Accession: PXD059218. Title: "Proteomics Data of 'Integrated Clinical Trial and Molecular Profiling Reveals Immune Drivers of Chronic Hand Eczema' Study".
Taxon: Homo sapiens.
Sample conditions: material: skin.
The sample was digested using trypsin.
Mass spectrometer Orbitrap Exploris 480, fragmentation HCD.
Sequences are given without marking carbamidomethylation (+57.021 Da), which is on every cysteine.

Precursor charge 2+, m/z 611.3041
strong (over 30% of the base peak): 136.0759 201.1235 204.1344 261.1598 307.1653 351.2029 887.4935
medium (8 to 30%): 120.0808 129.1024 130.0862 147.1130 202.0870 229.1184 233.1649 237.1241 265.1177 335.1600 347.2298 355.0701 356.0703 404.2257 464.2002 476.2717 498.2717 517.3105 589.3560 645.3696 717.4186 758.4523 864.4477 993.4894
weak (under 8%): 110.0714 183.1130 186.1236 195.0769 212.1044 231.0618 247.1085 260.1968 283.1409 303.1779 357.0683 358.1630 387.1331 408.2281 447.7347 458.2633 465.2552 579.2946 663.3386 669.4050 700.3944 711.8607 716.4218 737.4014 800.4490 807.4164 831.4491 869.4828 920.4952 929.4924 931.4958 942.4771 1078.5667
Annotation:
147.1130	y1+ +K
260.1968	y2+ +L
347.2298	y3+ +S
476.2717	y4+ +E
589.3560	y5+ +I
717.4186	y6+ +Q
864.4477	y7+ +M(ox)
993.4894	y8+ +E
229.1184	b2+ +DL
358.1630	b3+ +E
129.1024	y1-H2O+
130.0862	y1-NH3+
458.2633	y4-H2O+
700.3944	y6-NH3+
800.4490	y7-CH4SO+
929.4924	y8-CH4SO+
201.1235	a2+
Peptide call: DLEM(ox)QIESLK 99%
Monoisotopic mass: 1220.5959 Da
Error: -1.8 ppm
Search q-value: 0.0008
Protein match: Keratin, type I cytoskeletal 14 (KRT14, P02533)
Protein's organism: Homo sapiens
Termini: one end was not made by the enzyme